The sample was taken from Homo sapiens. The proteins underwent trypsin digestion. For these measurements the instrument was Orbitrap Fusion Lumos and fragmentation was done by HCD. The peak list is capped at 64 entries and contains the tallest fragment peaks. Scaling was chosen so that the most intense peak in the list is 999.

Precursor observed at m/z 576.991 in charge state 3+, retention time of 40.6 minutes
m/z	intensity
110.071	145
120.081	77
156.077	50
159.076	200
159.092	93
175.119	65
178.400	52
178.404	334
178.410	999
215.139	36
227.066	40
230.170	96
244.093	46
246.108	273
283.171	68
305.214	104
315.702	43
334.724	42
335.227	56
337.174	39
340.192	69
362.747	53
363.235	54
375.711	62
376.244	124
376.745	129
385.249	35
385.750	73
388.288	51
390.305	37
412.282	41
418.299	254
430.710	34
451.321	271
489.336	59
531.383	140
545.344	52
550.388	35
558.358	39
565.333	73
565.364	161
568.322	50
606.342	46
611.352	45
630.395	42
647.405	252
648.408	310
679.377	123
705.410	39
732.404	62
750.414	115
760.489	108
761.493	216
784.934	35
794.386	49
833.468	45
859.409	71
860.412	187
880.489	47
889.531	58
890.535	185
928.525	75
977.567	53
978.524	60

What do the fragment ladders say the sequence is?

A precursor at m/z 576.991 with charge 3+ means a neutral mass of 1727.951 Da.

The y ions, taken from the C-terminus, build up from water plus a proton (19.018):
y1 451.321: +432.303 = K(+304.21)
y2 565.364: +114.043 = N
y4 880.489: +315.125 = a gap that may be E + W (this step gives no order)
Difference between MH+ and the last y ion: 848.47 = unidentified residues

b ladder, read from the N-terminal end, beginning with a proton (1.007):
b1 418.299: +417.292 = L/I with the terminal +304.21
b2 565.333: +147.034 = M(+15.99)
b3 679.377: +114.044 = N
b4 750.414: +71.037 = A
b6 978.524: +228.110 = a gap that may be D + L/I, or E + V, or M + P (this step gives no order)
How far from the last b ion to MH+ minus water? 732.42 = unidentified residues

Across the two ladders, b 750.414 to the complement of y 880.489: 99.06 = V
Across the two ladders, b 978.524 to the complement of y 880.489: 129.05 = E
Across the two ladders, b 978.524 to the complement of y 565.364: 186.08 = W

The matched sequence, (+304.21)-IM(+15.99)NAVEWNK(+304.21), has a theoretical mass of 1727.953 Da. The ladders do not distinguish L from I.

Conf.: 99%
Assignments: 451.321 (y1), 418.299 (b1), 565.364 (y2), 679.377 (b3), 750.414 (b4), 305.214 (tag ion), 159.092 (W immonium), 565.333 (b2), 732.404 (b4-H2O), 978.524 (b6), 880.489 (y4), 390.305 (a1)